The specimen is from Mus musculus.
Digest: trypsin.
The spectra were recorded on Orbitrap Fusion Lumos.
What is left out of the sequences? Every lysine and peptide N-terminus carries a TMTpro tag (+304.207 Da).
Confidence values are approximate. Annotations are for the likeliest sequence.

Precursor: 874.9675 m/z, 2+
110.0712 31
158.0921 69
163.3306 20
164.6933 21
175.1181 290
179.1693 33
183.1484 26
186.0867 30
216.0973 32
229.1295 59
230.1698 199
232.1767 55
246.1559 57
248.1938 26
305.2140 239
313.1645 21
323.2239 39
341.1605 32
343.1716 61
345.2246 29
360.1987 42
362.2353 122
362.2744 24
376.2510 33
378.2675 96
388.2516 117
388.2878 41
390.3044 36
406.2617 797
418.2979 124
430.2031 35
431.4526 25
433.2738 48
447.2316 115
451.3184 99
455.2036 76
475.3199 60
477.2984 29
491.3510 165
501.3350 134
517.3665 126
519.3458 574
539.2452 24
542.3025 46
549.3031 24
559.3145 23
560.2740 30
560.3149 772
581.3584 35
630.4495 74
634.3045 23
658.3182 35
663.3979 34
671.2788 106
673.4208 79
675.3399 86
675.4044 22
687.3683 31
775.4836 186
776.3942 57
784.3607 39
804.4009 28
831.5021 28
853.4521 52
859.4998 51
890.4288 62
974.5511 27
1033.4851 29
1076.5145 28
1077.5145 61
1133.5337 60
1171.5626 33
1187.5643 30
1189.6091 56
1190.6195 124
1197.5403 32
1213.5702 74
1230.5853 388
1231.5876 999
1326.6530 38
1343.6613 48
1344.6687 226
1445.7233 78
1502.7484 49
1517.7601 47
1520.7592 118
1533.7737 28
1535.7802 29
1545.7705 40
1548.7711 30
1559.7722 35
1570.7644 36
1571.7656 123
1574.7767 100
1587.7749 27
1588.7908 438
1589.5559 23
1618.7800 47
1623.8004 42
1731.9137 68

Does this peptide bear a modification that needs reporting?
No, there is none to report.

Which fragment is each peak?
b_1 at 406.26; y_5 at 560.31; b_2 at 519.35; y_11 at 1230.59; y_1 at 175.12; cleaved tag at 305.21; a_2 at 491.35; b_2-H2O at 501.34; y_4 at 447.23; internal PGWNTD at 671.28; a_1 at 378.27; y_6 at 675.34; b_4 at 673.42; internal PGWN at 455.20; y_1-NH3 at 158.09; y_8 at 890.43; y_3-NH3 at 343.17; y_10 at 1133.53; y_2-NH3 at 229.13; y_2 at 246.16; y_7 at 776.39; b_8 at 1189.61; b_5 at 859.50; y_12 at 1343.66; y_5-H2O at 542.30; y_3 at 360.20; y_12-NH3 at 1326.65; y_4-NH3 at 430.20; y_6-NH3 at 658.32; internal NT at 216.10; internal PGW at 341.16; internal NA at 186.09; a_5 at 831.50; y_9 at 1076.51

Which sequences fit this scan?
TLPGWNTDISNAR
Confidence in the match: 99%
Runners-up: none close

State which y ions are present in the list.
y1, y2, y3, y4, y5, y6, y7, y8, y9, y10, y11 and y12.